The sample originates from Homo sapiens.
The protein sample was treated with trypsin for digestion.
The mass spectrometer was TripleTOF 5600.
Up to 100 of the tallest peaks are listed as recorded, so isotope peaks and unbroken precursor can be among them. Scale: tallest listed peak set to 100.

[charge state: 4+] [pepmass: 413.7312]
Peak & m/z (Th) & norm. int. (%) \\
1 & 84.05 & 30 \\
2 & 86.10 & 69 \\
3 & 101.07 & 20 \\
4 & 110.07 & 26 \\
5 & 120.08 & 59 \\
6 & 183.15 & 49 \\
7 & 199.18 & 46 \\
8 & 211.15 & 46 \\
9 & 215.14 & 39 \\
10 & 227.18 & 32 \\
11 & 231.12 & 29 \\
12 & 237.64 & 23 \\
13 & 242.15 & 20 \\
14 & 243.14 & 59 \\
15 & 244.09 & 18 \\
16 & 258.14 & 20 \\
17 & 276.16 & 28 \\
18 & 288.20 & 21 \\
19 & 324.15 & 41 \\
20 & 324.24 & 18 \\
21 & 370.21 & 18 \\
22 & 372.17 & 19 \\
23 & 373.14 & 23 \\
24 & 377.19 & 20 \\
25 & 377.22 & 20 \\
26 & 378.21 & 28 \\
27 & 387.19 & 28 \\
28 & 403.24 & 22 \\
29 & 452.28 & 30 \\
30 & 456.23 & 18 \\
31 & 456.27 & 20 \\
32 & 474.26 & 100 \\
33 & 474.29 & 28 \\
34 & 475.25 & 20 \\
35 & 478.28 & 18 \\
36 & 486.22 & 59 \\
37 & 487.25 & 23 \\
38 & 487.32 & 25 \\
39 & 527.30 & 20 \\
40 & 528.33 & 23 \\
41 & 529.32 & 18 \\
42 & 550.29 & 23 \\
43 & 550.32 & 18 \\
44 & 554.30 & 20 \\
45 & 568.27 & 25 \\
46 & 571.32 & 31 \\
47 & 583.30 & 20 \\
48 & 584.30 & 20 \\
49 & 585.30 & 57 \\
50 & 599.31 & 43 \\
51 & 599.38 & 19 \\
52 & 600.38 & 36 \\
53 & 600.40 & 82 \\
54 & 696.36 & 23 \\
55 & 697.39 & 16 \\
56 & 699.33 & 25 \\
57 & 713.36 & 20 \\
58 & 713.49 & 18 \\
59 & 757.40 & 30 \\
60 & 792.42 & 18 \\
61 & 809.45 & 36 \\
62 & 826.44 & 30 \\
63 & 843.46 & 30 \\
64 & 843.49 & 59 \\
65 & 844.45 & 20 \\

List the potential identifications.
{"LEENLPILQQPTEK": 0.99}

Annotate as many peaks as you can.
276.16	y2
474.26	y4
237.64	y4^2
843.46	y7
527.30	y9^2
243.14	b2
486.22	b4
599.31	b5
696.36	b6
809.45	b7
258.14	y2-18
585.30	y5-17
713.36	y6-17
826.44	y7-17
792.42	b7-17
215.14	a2
373.14	int(EEN)
86.10	imm L/I
101.07	imm Q